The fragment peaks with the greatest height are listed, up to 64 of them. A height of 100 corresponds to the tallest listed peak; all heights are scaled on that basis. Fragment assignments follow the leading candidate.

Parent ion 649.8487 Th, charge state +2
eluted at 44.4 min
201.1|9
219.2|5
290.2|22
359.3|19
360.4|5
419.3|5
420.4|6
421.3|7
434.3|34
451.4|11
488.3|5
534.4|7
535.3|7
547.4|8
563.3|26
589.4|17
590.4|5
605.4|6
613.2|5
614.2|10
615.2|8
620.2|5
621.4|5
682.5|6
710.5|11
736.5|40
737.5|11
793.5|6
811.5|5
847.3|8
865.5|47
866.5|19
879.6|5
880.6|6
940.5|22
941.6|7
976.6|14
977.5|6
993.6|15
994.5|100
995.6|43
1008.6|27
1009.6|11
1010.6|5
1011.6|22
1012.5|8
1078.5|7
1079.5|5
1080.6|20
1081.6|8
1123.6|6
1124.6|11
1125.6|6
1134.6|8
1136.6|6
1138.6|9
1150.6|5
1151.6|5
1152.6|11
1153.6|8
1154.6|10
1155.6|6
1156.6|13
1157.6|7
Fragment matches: y3 +ALR (359.3); y4 +E (488.3); y5 +T (589.4); y6 +F (736.5); y7 +E (865.5); b1 +[iTRAQ8plex]-E (434.3); b2 +E (563.3); b3 +F (710.5); b4 +T (811.5); b5 +E (940.5); b6 +A (1011.6); b7 +L (1124.6); b4-H2O (793.5); b6-H2O (993.6); a2 (535.3); a3 (682.5); y3+i (360.4); y5+i (590.4); y6+i (737.5); y7+i (866.5); b5+i (941.6); b6+i (1012.5); b7+i (1125.6)
Leading candidate: [iTRAQ8plex]-EEFTEALR 99%
Mods: an iTRAQ 8-plex tag on the N-terminus
Theoretical neutral mass: 1297.6821 Da
Intensity explained: 42%
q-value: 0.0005
Residues the ladder does not order: none

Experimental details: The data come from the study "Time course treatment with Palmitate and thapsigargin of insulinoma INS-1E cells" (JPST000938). Derived from Rattus rattus. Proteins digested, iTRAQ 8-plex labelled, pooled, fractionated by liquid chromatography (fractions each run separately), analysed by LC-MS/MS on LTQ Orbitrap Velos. Cleavage enzyme: trypsin. MS/MS on LTQ Orbitrap Velos, fragmentation by CID. Low-resolution MS/MS; allow 0.5 m/z on fragment masses.